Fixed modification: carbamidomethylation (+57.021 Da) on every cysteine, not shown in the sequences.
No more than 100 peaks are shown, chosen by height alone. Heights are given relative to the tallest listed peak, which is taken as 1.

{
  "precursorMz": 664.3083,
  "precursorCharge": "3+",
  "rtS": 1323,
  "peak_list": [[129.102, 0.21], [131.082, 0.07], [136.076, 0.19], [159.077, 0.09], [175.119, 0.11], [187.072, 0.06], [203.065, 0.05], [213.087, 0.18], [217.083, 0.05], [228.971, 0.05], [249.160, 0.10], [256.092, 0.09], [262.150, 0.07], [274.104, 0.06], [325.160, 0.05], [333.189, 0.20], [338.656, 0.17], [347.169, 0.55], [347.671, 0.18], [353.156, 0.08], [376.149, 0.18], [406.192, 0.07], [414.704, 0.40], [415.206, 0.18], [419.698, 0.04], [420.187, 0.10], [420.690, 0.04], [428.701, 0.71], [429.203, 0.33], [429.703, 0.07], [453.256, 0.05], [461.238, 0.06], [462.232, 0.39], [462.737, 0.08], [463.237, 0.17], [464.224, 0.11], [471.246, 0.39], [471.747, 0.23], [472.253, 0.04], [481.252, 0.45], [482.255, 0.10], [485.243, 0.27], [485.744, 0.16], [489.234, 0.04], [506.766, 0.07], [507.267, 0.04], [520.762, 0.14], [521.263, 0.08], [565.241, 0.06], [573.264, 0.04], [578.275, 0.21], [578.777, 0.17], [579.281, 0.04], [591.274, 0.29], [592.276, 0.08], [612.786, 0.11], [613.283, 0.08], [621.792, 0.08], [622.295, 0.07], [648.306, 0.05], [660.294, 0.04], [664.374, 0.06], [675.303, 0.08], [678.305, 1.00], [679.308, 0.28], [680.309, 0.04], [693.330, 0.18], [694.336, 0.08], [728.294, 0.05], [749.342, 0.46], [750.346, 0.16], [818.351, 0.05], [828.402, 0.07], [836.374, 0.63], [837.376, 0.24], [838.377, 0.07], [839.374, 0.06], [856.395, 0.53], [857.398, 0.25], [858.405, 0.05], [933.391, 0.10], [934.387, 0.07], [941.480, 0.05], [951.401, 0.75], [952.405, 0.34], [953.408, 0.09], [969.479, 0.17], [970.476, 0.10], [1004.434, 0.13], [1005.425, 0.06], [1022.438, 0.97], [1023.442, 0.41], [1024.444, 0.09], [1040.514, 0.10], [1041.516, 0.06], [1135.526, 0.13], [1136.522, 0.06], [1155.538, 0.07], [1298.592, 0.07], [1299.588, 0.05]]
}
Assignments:
int(GT-CO): 131.082
imm(Y): 136.076
int(GT): 159.077
y1: 175.119
int(AD): 187.072
int(DS): 203.065
int(PD): 213.087
int(SE): 217.083
int(ADS-H2O): 256.092
y2: 262.150
int(ADS): 274.104
y3: 333.189
b7-NH3++: 338.656
b7++: 347.169
b7++ M+1: 347.671
int(GTGH): 353.156
int(PDY): 376.149
b8-H2O++: 419.698
b8-NH3++: 420.187
b8-NH3++ M+1: 420.690
b8++: 428.701
b8++ M+1: 429.203
b8++ M+2: 429.703
a5: 453.256
y4: 462.232
y4 M+1: 463.237
b5-NH3: 464.224
b5: 481.252
b5 M+1: 482.255
b9++: 485.243
b9++ M+1: 485.744
int(PDYI): 489.234
b10++: 520.762
b10++ M+1: 521.263
y5-H2O: 573.264
b11++: 578.275
b11++ M+1: 578.777
b11++ M+2: 579.281
y5: 591.274
y5 M+1: 592.276
b12-H2O++: 612.786
b12-H2O++ M+1: 613.283
b12++: 621.792
b12++ M+1: 622.295
b13-H2O++: 648.306
y6-H2O: 660.294
int(PDYIAD): 675.303
y6: 678.305
y6 M+1: 679.308
y6 M+2: 680.309
b7: 693.330
b7 M+1: 694.336
y7: 749.342
y7 M+1: 750.346
a8: 828.402
y8: 836.374
y8 M+1: 837.376
y8 M+2: 838.377
y8 M+3: 839.374
b8: 856.395
b8 M+1: 857.398
b8 M+2: 858.405
y9-H2O: 933.391
y9-H2O M+1: 934.387
a9: 941.480
y9: 951.401
y9 M+1: 952.405
y9 M+2: 953.408
b9: 969.479
b9 M+1: 970.476
y10-H2O: 1004.434
y10: 1022.438
y10 M+1: 1023.442
y10 M+2: 1024.444
b10: 1040.514
b10 M+1: 1041.516
y11: 1135.526
y11 M+1: 1136.522
b11: 1155.538
y12: 1298.592
y12 M+1: 1299.588
Likeliest peptide: KGTGHPDYIADSASEEASR - near certain, 99%
PTMs: none; Molecular formula: C82H127N25O33; Calculated mass: 1989.9028 Da; Precursor mass error: +0.1 ppm; Matched intensity: 87%; Cleavages seen: 13 of 18; Neutral mass: 1989.903 Da

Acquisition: The sample: organism: Metallosphaera javensis and Candidatus Micrarchaeota ARM-1; material: whole cells; treatment: co-culture with symbiont ARM-1. The enzyme used for digestion was trypsin. MS2 spectra: HCD, acquired on Orbitrap Exploris 480.